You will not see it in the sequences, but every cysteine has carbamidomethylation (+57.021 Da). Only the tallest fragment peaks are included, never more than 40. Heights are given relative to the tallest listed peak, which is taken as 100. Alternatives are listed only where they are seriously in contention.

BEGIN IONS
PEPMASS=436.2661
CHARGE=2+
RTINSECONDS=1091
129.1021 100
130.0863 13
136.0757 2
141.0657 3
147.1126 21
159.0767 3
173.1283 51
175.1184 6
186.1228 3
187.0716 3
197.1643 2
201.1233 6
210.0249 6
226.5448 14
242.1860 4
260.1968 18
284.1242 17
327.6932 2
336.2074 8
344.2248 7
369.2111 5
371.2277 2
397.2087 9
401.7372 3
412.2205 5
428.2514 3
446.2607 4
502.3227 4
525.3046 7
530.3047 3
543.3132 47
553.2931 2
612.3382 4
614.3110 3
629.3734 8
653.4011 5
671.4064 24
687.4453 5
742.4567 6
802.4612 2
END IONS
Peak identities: 129.1021 (y1-H2O), 130.0863 (y1-NH3), 147.1126 (y1), 159.0767 (int(GE-CO)), 173.1283 (a2), 187.0716 (int(GE)), 201.1233 (b2), 242.1860 (y2-H2O), 260.1968 (y2), 284.1242 (int(PGE)), 327.6932 (y6-NH3++), 336.2074 (y6++), 371.2277 (y3-H2O), 397.2087 (int(PGEI)), 412.2205 (int(KPGE)), 428.2514 (y4-H2O), 446.2607 (y4), 525.3046 (y5-H2O), 543.3132 (y5), 612.3382 (b6), 653.4011 (y6-H2O), 671.4064 (y6)
Putative peptide: SIKPGEIK
Estimated probability: 99%
Modifications: none
Monoisotopic mass: 870.5175 Da
Bond coverage: 5 of 7
Protein match: Bifunctional UDP-sugar hydrolase/5'-nucleotidase (CBS1_01430, A0ABX5QQ00)
Position in protein: 371-378
Organism: Fervidobacterium changbaicum
Neutral mass: 870.518 Da
Specificity: one end was not made by the enzyme
Residues whose order the peaks leave open: S1-I2, G5-E6

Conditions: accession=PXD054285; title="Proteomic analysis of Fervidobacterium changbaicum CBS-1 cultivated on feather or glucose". Taxonomy: Fervidobacterium changbaicum. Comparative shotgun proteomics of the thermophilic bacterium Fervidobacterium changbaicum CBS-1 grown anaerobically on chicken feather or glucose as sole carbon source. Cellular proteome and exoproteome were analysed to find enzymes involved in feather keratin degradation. Experimental condition: strain: CBS-1; genome: CP026721. Protein cleavage by trypsin. The mass spectrometer was Orbitrap Exploris 480.